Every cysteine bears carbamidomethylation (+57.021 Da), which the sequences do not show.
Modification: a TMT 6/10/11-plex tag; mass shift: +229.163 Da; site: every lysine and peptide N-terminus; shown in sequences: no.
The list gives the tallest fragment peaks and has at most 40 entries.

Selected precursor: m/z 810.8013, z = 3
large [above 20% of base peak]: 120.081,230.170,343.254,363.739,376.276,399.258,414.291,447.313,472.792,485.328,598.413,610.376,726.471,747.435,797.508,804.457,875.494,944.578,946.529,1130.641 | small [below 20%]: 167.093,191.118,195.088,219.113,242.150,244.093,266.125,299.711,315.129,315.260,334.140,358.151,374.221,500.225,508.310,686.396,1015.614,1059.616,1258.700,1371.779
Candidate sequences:
  IAALQAFADQLIAAGHYAK, firm, 99%
Calculated monoisotopic mass: 2429.3837 Da | Mass error: -0.7 ppm | Explained intensity: 85% | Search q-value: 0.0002 | Precursor neutral mass: 2429.382 Da
Ion assignments: b6+ = 797.508 | y3+ = 610.376 | y2+ = 447.313 | b5+ = 726.471 | b3+ = 485.328 | b4+ = 598.413 | imm(F) = 120.081 | tag ion = 230.170 | y7+ = 946.529 | y1+ = 376.276 | y5+ = 804.457 | b9+ = 1130.641 | b7+ = 944.578 | y6+ = 875.494 | b2+ = 414.291 | b1+ = 343.254 | y4+ = 747.435 | y8+ = 1059.616 | b10+ = 1258.700 | internal-AF = 219.113 | y4++ = 374.221 | b8+ = 1015.614 | internal-FAD = 334.140 | a1+ = 315.260 | internal-GH = 195.088 | internal-ADQ = 315.129 | internal-DQ = 244.093 | internal-AGH = 266.125 | internal-AF-CO = 191.118 | b11+ = 1371.779 | internal-LQ = 242.150 | internal-GH-CO = 167.093 | internal-GHY = 358.151

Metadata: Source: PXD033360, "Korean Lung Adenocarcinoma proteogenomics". The material is from Homo sapiens. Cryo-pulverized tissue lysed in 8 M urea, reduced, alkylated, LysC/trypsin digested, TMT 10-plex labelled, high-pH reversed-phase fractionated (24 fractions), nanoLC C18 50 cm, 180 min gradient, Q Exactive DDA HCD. Sample conditions: material: lung tissue; clinical group: never-smoker lung adenocarcinoma without EGFR or ALK alteration; extract: tryptic peptides, high-pH reversed-phase fraction, global proteome; fraction: 10. Protease for the digest: trypsin. Recorded with HCD fragmentation (instrument: Q Exactive).